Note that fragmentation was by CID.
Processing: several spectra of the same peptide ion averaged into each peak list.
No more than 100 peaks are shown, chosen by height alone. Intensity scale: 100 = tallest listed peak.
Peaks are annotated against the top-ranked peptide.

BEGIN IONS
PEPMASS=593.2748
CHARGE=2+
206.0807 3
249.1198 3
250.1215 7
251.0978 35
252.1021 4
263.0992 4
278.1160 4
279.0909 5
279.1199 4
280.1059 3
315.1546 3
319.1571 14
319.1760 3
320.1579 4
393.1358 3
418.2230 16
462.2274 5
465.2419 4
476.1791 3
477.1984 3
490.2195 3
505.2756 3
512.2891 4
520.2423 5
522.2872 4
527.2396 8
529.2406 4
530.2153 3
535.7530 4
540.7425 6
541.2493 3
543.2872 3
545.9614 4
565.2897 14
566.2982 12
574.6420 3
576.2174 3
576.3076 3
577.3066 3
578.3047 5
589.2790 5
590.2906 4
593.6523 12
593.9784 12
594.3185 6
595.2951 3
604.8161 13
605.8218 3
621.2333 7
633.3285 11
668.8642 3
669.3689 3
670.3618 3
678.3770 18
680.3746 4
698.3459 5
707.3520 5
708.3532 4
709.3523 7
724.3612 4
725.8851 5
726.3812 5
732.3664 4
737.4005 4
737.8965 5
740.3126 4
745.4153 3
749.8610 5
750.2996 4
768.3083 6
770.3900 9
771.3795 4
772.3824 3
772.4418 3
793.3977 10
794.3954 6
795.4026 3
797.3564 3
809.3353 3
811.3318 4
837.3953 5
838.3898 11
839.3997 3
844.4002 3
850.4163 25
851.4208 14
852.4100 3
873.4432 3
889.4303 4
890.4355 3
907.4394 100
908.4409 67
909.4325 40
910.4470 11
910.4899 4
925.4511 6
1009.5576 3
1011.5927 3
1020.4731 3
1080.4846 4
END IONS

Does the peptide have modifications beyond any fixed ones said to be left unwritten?
No reportable modification.

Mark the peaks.
a2 251.0978, a2 isotope 252.1021, b2 279.0909, y3 319.1571, y3 isotope 320.1579, b4 393.1358, y4 418.2230, y10-NH3++ 527.2396, y10++ 535.7530, y5 565.2897, y6 678.3770, a7 740.3126, b7-H2O 750.2996, b7 768.3083, y7 793.3977, y7 isotope 794.3954, y7 2nd isotope 795.4026, y8 850.4163, y8 isotope 851.4208, y8 2nd isotope 852.4100, y9-H2O 889.4303, y9-H2O isotope 890.4355, y9 907.4394, y9 isotope 908.4409, y9 2nd isotope 909.4325, y9 3rd isotope 910.4470

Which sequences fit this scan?
DYGGDLFVDGK
Probability: 99%
Could also be: -

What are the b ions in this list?
b2, b4 and b7.

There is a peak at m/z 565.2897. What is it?
At m/z 565.2897 the ion is y5, which denotes the last 5 residues (FVDGK), charge 1+.

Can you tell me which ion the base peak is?
That's y9 at m/z 907.4394, in other words the last 9 residues (GGDLFVDGK), charge 1+.

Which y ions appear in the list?
y3, y4, y5, y6, y7, y8, y9 and y10.